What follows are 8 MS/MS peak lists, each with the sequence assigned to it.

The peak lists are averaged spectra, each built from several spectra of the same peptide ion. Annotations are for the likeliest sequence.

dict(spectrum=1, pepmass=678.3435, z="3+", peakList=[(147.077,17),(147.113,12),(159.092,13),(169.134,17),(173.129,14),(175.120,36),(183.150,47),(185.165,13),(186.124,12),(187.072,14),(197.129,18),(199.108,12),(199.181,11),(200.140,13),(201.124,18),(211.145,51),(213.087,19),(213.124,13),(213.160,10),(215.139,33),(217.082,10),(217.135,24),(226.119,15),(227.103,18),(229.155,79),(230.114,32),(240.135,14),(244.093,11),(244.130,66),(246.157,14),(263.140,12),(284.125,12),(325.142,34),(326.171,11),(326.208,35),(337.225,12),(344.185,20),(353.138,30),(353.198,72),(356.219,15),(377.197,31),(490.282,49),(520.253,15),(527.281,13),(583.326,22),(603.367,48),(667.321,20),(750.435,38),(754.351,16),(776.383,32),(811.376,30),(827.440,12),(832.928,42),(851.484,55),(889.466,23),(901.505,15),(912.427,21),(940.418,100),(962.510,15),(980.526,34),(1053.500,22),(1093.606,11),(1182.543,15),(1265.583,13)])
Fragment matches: 175.120 y1+, 246.157 y2+, 326.171 internal LET-H2O, 344.185 internal LET, 377.197 y3+, 490.282 y4+, 520.253 b4+, 603.367 y5+, 667.321 b5+, 750.435 y6+, 754.351 b6+, 811.376 b7+, 851.484 y7+, 912.427 a8+, 940.418 b8+, 962.510 y8-H2O+, 980.526 y8+, 1053.500 b9+, 1093.606 y9+, 1182.543 b10+, 1265.583 b11-H2O+
Best hit: RAEYFSGELETFLLMAR, 99%
Organism: Escherichia coli | Residues whose order the peaks leave open: R1-Y4

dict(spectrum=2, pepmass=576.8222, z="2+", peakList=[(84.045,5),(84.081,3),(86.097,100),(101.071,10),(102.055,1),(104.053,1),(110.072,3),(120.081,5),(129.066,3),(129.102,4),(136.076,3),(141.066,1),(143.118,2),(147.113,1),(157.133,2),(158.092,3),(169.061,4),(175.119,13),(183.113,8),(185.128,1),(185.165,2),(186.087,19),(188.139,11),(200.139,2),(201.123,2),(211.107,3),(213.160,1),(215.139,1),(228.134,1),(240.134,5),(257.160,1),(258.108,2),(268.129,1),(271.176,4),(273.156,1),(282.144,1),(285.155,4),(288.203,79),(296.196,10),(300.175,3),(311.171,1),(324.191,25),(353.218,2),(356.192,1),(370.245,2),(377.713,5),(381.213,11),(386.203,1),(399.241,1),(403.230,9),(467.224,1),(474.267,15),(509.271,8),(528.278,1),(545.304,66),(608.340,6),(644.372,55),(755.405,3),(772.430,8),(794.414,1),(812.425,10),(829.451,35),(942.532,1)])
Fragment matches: 84.045 a1+, 86.097 imm L/I, 101.071 imm Q, 158.092 y1-NH3+, 175.119 y1+, 183.113 a2+, 185.165 internal VI-CO, 186.087 internal GQ, 200.139 internal QV-CO, 211.107 b2+, 213.160 internal VI, 228.134 internal QV, 258.108 internal AAD, 271.176 y2-NH3+, 273.156 y5++, 285.155 internal GQV, 288.203 y2+, 296.196 a3+, 324.191 b3+, 353.218 a4+, 356.192 internal GQVA, 377.713 y7-H2O++, 381.213 b4+, 386.203 y3-NH3+, 403.230 y3+, 474.267 y4+, 509.271 b5+, 528.278 y5-NH3+, 545.304 y5+, 608.340 b6+, 644.372 y6+, 755.405 y7-NH3+, 772.430 y7+, 812.425 y8-NH3+, 829.451 y8+, 942.532 y9+
Best hit: Q[-17.0265]VIGQVAADLR, 99%
Organism: Escherichia coli | Residues whose order the peaks leave open: Q1-V2

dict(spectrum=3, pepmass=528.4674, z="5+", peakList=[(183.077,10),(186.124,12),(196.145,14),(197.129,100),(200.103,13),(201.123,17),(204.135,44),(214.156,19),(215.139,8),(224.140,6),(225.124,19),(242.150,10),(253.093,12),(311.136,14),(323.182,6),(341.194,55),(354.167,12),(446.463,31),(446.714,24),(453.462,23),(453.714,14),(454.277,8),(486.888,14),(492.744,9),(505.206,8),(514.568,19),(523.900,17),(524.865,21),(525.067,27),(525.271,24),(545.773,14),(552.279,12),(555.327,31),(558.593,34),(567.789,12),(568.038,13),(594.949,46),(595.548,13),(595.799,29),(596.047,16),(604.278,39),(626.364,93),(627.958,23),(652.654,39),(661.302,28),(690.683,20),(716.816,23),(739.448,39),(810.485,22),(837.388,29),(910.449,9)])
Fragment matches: 186.124 y2-H2O+, 197.129 internal TI-H2O, 200.103 internal AQ, 204.135 y2+, 214.156 a2+, 215.139 internal TI, 224.140 b2-H2O+, 225.124 b2-NH3+, 242.150 b2+, 253.093 internal HD, 323.182 y3-H2O+, 341.194 y3+, 354.167 b3-NH3+, 454.277 y4+, 524.865 precursor-H2O^5, 525.067 precursor-NH3^5, 525.271 precursor-NH3^5 isotope, 552.279 b5-H2O+, 555.327 y5+, 626.364 y6+, 652.654 y18+++, 739.448 y7+, 810.485 y8+
Best hit: QLEAQLHDANERNDGHAIATIHGK, 90%
Organism: Escherichia coli | Residues whose order the peaks leave open: Q1-L2, E3-L6, H7-H16, G23-K24

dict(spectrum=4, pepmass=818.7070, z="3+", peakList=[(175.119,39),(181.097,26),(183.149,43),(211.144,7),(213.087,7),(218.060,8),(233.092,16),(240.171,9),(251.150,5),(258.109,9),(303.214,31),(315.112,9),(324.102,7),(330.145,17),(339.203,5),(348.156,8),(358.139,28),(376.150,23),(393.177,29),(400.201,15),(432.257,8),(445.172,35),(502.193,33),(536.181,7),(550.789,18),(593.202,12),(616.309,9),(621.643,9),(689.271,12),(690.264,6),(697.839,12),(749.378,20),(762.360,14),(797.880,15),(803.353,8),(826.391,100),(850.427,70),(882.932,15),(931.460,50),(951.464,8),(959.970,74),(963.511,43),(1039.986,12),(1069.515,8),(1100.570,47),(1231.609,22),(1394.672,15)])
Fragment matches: 175.119 y1+, 183.149 internal PI-CO, 211.144 internal PI, 213.087 b2+, 218.060 internal C[+57.0215]G, 251.150 internal HI, 258.109 internal GAE, 303.214 y2+, 315.112 internal C[+57.0215]GP, 324.102 internal YC[+57.0215], 339.203 internal PIGA, 348.156 a3+, 358.139 b3-H2O+, 376.150 b3+, 432.257 y3+, 536.181 b4+, 550.789 y9++, 593.202 b5+, 616.309 y10++, 697.839 y11++, 749.378 y6+, 762.360 y12++, 797.880 y13++, 826.391 y14++, 850.427 y7+, 882.932 y15++, 931.460 y16++, 951.464 y17-NH3++, 959.970 y17++, 963.511 y8+, 1039.986 y18++, 1100.570 y9+, 1231.609 y10+, 1394.672 y11+
Best hit: Q[-17.0265]TYC[+57.0215]GPIGAEYMHITSTEEKR, 99%
Organism: Escherichia coli | Residues whose order the peaks leave open: Q1-T2, S16-E18

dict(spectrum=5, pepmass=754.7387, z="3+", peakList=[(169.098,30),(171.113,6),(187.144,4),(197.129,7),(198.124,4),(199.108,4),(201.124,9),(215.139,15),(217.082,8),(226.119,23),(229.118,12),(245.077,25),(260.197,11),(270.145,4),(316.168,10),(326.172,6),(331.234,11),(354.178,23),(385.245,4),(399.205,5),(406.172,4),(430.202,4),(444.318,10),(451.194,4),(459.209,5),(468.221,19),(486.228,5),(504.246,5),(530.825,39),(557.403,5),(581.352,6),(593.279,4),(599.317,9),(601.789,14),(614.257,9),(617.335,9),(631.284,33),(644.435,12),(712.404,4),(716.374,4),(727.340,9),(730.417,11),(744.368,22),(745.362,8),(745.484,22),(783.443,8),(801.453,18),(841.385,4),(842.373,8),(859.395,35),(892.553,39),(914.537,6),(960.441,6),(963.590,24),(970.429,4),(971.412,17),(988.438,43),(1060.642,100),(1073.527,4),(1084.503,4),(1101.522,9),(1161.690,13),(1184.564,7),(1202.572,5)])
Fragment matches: 169.098 internal PA, 171.113 internal TP-CO, 187.144 internal LT-CO, 197.129 internal LT-H2O, 198.124 a2+, 199.108 internal TP, 201.124 internal SL, 215.139 internal LT, 217.082 internal DE-CO, 226.119 b2+, 229.118 internal LD, 245.077 internal DE, 260.197 y2+, 270.145 internal TPA, 316.168 internal PAF, 331.234 y3+, 354.178 b3+, 385.245 internal SLLA, 406.172 internal QNY, 444.318 y4+, 451.194 b4-NH3+, 459.209 internal DELT, 468.221 b4+, 504.246 internal PAFTS, 530.825 y10++, 557.403 y5+, 581.352 y11++, 614.257 b5-NH3+, 617.335 internal PAFTSL, 631.284 b5+, 644.435 y6+, 716.374 a6+, 727.340 b6-NH3+, 744.368 b6+, 745.362 b6+ isotope, 745.484 y7+, 841.385 b7-H2O+, 842.373 b7-NH3+, 859.395 b7+, 892.553 y8+, 960.441 a8+, 963.590 y9+, 970.429 b8-H2O+, 971.412 b8-NH3+, 988.438 b8+, 1060.642 y10+, 1073.527 a9+, 1084.503 b9-NH3+, 1101.522 b9+, 1161.690 y11+, 1184.564 b10-H2O+, 1202.572 b10+
Best hit: PQQNYLDELTPAFTSLLAIK, 99%
Organism: Escherichia coli | Residues whose order the peaks leave open: P1-Q2, I19-K20

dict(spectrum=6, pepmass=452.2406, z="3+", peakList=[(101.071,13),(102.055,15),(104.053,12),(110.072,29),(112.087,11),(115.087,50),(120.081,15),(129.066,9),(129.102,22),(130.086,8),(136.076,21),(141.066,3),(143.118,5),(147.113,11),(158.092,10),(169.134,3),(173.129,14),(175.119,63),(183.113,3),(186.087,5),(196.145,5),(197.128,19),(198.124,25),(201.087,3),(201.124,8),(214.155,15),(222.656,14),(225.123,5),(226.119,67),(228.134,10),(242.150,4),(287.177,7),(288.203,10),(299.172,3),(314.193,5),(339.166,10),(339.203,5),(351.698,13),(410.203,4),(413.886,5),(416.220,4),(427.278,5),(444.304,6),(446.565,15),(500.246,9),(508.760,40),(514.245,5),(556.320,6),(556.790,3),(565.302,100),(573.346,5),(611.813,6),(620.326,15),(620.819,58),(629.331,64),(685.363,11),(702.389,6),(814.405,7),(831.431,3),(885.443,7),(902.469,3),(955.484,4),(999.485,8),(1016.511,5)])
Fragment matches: 101.071 imm Q, 102.055 imm E, 112.087 imm R-NH3, 158.092 y1-NH3+, 175.119 y1+, 186.087 internal NA, 198.124 a2+, 201.087 internal AE, 214.155 internal QI-CO, 222.656 y3++, 226.119 b2+, 228.134 internal IN, 242.150 internal QI, 287.177 y4++, 299.172 internal INA, 314.193 y2-NH3+, 339.203 b3+, 351.698 y5++, 416.220 y6++, 427.278 y3-NH3+, 444.304 y3+, 446.565 precursor-NH3+++, 500.246 y8-NH3++, 508.760 y8++, 556.320 y4-NH3+, 556.790 y9-NH3++, 565.302 y9++, 573.346 y4+, 620.326 y10-H2O++, 620.819 y10-NH3++, 629.331 y10++, 685.363 y5-NH3+, 702.389 y5+, 814.405 y6-NH3+, 831.431 y6+, 885.443 y7-NH3+, 902.469 y7+, 999.485 y8-NH3+, 1016.511 y8+
Best hit: PQINAEEEIRR, 99%
Organism: Escherichia coli | Residues whose order the peaks leave open: I9-R10

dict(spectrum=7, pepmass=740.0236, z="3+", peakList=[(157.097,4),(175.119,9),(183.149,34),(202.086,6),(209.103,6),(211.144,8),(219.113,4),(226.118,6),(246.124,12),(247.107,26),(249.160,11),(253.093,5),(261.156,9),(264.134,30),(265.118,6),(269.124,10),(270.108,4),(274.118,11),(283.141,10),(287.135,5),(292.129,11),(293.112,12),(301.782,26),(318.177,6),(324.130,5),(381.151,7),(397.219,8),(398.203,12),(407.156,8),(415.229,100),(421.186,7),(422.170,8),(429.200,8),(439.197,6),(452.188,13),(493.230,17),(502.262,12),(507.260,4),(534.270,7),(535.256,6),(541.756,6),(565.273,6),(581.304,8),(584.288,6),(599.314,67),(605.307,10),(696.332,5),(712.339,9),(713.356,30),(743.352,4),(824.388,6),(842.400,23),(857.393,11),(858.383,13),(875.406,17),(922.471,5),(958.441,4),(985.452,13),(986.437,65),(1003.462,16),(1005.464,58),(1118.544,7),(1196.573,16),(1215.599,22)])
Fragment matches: 183.149 internal PI-CO, 209.103 internal AH, 211.144 internal PI, 226.118 internal QP, 253.093 internal HD, 261.156 y2+, 264.134 a2+, 265.118 internal YE-CO, 269.124 internal PGN, 274.118 b2-H2O+, 292.129 b2+, 293.112 internal YE, 318.177 y3+, 324.130 internal AHD, 381.151 internal HDQ, 397.219 y4-H2O+, 398.203 y4-NH3+, 407.156 internal YEN, 415.229 y4+, 421.186 b3-H2O+, 422.170 b3-NH3+, 429.200 b7-H2O++, 439.197 b3+, 452.188 internal AHDQ, 493.230 b8-H2O++, 502.262 y5+, 534.270 b4-H2O+, 535.256 b4-NH3+, 541.756 b9-H2O++, 581.304 y6-H2O+, 599.314 y6+, 605.307 b5-H2O+, 696.332 y7-NH3+, 713.356 y7+, 743.352 b6-NH3+, 824.388 y8-H2O+, 842.400 y8+, 857.393 b7-H2O+, 858.383 b7-NH3+, 875.406 b7+, 985.452 b8-H2O+, 986.437 b8-NH3+, 1003.462 b8+, 1005.464 y9+, 1118.544 y10+, 1196.573 b10-NH3+, 1215.599 y11+
Best hit: QYFIAHDQPIYENPSPGNK, 99%
Organism: Escherichia coli | Residues whose order the peaks leave open: Q1-Y2, I4-D7, N18-K19

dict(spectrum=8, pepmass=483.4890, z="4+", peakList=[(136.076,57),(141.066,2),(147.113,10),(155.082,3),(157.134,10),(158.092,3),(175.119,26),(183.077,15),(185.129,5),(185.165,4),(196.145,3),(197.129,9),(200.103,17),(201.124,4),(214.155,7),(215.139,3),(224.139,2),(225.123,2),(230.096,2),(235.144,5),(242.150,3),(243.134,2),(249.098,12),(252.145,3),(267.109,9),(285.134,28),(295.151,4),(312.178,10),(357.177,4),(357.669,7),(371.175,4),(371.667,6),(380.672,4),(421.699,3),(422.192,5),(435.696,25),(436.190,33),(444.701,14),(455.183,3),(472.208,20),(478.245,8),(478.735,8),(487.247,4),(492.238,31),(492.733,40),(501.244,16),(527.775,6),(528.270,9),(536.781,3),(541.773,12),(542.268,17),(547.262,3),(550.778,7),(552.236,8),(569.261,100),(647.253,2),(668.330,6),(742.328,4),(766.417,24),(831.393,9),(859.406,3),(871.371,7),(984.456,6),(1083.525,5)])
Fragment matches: 136.076 imm Y, 157.134 internal LA-CO, 158.092 y1-NH3+, 175.119 y1+, 185.129 internal LA, 197.129 internal VP, 214.155 a2+, 215.139 internal EL-CO, 224.139 b2-H2O+, 225.123 b2-NH3+, 242.150 b2+, 243.134 internal EL, 249.098 internal HE-H2O, 267.109 internal HE, 285.134 y4++, 295.151 y2-NH3+, 312.178 y2+, 371.175 b7-H2O++, 371.667 b7-NH3++, 435.696 b8-H2O++, 436.190 b8-NH3++, 444.701 b8++, 455.183 y3-NH3+, 472.208 y3+, 487.247 b13+++, 492.238 b9-H2O++, 492.733 b9-NH3++, 501.244 b9++, 541.773 b10-H2O++, 542.268 b10-NH3++, 547.262 b5-H2O+, 550.778 b10++, 552.236 y4-NH3+, 569.261 y4+, 668.330 y5+, 742.328 b7-NH3+, 831.393 y6+, 871.371 b8-NH3+, 984.456 b9-NH3+, 1083.525 b10-NH3+
Best hit: QLAHDGHELVYVPC[+57.0215]HR, 99%
Organism: Escherichia coli | Residues whose order the peaks leave open: Q1-L2, A3-E8

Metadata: The sample analysed here came from Escherichia coli. Precursors were fragmented using HCD.